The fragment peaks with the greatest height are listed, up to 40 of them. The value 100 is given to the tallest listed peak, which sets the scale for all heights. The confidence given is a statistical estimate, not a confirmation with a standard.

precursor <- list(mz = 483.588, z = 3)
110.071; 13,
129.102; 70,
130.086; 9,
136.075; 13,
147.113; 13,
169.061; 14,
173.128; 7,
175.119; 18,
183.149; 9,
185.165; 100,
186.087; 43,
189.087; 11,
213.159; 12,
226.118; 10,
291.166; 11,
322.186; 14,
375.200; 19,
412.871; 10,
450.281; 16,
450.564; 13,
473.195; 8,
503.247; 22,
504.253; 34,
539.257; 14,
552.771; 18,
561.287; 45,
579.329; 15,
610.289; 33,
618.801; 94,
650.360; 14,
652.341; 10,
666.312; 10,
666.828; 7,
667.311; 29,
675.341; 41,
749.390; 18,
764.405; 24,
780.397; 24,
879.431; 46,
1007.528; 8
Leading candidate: VIDNKDNAEKFR
Confidence in the match: 0.99
Molecular formula: C62H101N19O21
Monoisotopic mass: 1447.7419 Da
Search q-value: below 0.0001
Protein's organism: Arabidopsis thaliana
Measured neutral mass: 1447.742 Da
Stretches of unproven order: none
Annotated peaks:
110.071; 13 <?>,
129.102; 70 <?>,
130.086; 9 <?>,
136.075; 13 <?>,
147.113; 13 <?>,
169.061; 14 <?>,
173.128; 7 <?>,
175.119; 18 <y1+>,
183.149; 9 <?>,
185.165; 100 <a2+>,
186.087; 43 <int. NA>,
189.087; 11 <?>,
213.159; 12 <b2+>,
226.118; 10 <?>,
291.166; 11 <?>,
322.186; 14 <y2+>,
375.200; 19 <?>,
412.871; 10 <y10+++>,
450.281; 16 <y3+>,
450.564; 13 <y11+++>,
473.195; 8 <int. DNKD>,
503.247; 22 <?>,
504.253; 34 <?>,
539.257; 14 <?>,
552.771; 18 <y9-NH3++>,
561.287; 45 <y9++>,
579.329; 15 <y4+>,
610.289; 33 <y10-NH3++>,
618.801; 94 <y10++>,
650.360; 14 <y5+>,
652.341; 10 <?>,
666.312; 10 <?>,
666.828; 7 <y11-NH3++>,
667.311; 29 <?>,
675.341; 41 <y11++>,
749.390; 18 <?>,
764.405; 24 <y6+>,
780.397; 24 <?>,
879.431; 46 <y7+>,
1007.528; 8 <y8+>

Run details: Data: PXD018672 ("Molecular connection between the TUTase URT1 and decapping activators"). Taxonomy: Arabidopsis thaliana. The digest was prepared with trypsin.